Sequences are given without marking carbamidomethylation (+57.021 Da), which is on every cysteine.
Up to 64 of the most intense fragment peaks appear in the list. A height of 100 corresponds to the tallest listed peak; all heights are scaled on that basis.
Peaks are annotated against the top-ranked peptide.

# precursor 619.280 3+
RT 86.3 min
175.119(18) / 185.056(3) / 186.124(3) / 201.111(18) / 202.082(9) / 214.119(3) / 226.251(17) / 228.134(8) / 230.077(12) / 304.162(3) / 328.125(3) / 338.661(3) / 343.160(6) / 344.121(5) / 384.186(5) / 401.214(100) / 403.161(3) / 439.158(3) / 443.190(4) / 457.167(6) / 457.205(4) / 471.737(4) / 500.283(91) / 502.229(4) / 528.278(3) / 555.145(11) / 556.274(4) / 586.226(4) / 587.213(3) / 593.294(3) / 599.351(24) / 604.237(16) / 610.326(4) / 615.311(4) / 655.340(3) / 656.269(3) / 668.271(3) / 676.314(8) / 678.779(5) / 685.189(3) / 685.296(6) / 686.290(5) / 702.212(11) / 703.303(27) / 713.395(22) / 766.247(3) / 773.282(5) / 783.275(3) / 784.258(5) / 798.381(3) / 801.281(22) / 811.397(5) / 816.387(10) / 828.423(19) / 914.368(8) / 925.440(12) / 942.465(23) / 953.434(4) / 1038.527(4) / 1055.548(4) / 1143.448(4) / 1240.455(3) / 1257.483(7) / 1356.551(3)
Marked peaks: 175.119 y1 +R | 304.162 y2 +E | 401.214 y3 +P | 201.111 y3²⁺ | 500.283 y4 +V | 599.351 y5 +V | 713.395 y6 +N | 828.423 y7 +D | 942.465 y8 +N | 471.737 y8²⁺ | 1055.548 y9 +L | 528.278 y9²⁺ | 202.082 b2 +SN | 555.145 b5 +S(ph)GE | 702.212 b6 +F | 801.281 b7 +V | 914.368 b8 +L | 1257.483 b11 +NDN | 1356.551 b12 +V | 384.186 y3-NH3 | 811.397 y7-NH3 | 925.440 y8-NH3 | 1038.527 y9-NH3 | 185.056 b2-NH3 | 328.125 b4-H3PO4 | 457.167 b5-H3PO4 | 604.237 b6-H3PO4 | 685.189 b6-NH3 | 703.303 b7-H3PO4 | 783.275 b7-H2O | 784.258 b7-NH3 | 816.387 b8-H3PO4 | 1240.455 b11-NH3 | 773.282 a7 | 186.124 NV-CO internal | 214.119 NV internal | 228.134 LN internal | 230.077 ND internal | 343.160 LND internal | 344.121 NDN internal | 443.190 NDNV internal | 457.205 LNDN internal
What it could be:
1. SNS(ph)GEFVLNDNVVPER (0.95)
Modified residues: phosphorylation on S3; Calculated mass: 1854.8149 Da; Intensity explained: 85%; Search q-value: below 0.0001; Protein: Alpha/beta-Hydrolases superfamily protein (At5g37710, F4K8L2); Position in protein: 424-439; Protein's organism: Arabidopsis thaliana; Measured neutral mass: 1854.818 Da; Order not shown by the fragments: S1-N2, S3-E5

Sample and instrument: organism=Arabidopsis thaliana. Sample conditions: strain: Col-0; genotype: wild type; material: root; treatment: abscisic acid (ABA); dose: 50 µM; time: 0 min; extract: phosphopeptide enrichment (HAMMOC). Digestion enzyme: trypsin. The spectra come from Q Exactive, and fragmentation was by HCD.